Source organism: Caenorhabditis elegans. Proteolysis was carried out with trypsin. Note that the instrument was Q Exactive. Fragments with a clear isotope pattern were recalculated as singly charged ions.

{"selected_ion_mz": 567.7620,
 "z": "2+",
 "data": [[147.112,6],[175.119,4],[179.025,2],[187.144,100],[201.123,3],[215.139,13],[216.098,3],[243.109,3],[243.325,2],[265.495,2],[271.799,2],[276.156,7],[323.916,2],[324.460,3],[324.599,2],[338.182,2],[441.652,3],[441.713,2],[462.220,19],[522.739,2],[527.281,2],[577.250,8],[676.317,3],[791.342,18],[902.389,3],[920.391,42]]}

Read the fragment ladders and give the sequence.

Given a precursor m/z of 567.7620 and a charge of 2+, the neutral mass equals 1133.509 Da.

y series, reading in from the C-terminus, initial value water plus a proton (19.018):
y1 147.112: +128.094 = K
y2 276.156: +129.044 = E
y 462.220: +186.064 = a gap consistent with W, or A + D, or E + G
y 577.250: +115.030 = D
y 676.317: +99.067 = V
y 791.342: +115.025 = D
y 920.391: +129.049 = E
Interval from the last y ion to the full peptide (MH+): 214.13 = a gap consistent with L/I + T

The steps fix <214.13>EDVD<186.064>EK, where a mass stands for residues that they leave open.

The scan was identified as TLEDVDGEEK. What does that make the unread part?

214.13 Da is TL, whose residues add up to 214.132.
186.064 Da is GE, whose residues add up to 186.064.
Whole peptide: calculated 1133.509 Da, measured 1133.509.

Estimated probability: 99%
What each peak is:
147.112,y1
187.144,a2
215.139,b2
276.156,y2
462.220,y4
577.250,y5
676.317,y6
791.342,y7
920.391,y8